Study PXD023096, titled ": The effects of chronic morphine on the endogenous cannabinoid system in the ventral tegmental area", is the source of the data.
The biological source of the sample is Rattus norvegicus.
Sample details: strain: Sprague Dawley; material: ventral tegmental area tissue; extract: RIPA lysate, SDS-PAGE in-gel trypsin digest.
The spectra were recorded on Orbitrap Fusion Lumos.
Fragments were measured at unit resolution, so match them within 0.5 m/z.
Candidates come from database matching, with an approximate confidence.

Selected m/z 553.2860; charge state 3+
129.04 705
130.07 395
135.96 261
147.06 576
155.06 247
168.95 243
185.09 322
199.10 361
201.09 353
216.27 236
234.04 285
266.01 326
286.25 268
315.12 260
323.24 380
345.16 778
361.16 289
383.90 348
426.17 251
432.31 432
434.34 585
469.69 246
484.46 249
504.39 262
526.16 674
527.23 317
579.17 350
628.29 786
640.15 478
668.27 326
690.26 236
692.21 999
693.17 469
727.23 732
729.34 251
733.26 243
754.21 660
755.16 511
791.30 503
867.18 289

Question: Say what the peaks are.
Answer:
147.06 y1
345.16 y3
432.31 y4
579.17 y5
692.21 y6
791.30 y7
266.01 b2
526.16 b4
754.21 b7
867.18 b8
434.34 b8^2
129.04 y1-H2O
361.16 b3-H2O
640.15 b6 or y12^2
527.23 b4 M+1
693.17 y6 M+1

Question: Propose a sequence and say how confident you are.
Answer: HQLM(ox)GGNLVIM(ox)SPTK, probability 0.99

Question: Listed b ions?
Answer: b2, b4, b7 and b8.

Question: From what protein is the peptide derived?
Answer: Contactin-2 (Cntn2, P22063), residues 90 to 104.

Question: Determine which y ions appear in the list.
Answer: y1, y3, y4, y5, y6 and y7.

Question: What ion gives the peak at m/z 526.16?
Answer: m/z 526.16 is labelled b4, which refers to the first 4 residues (HQLM), charge 1+.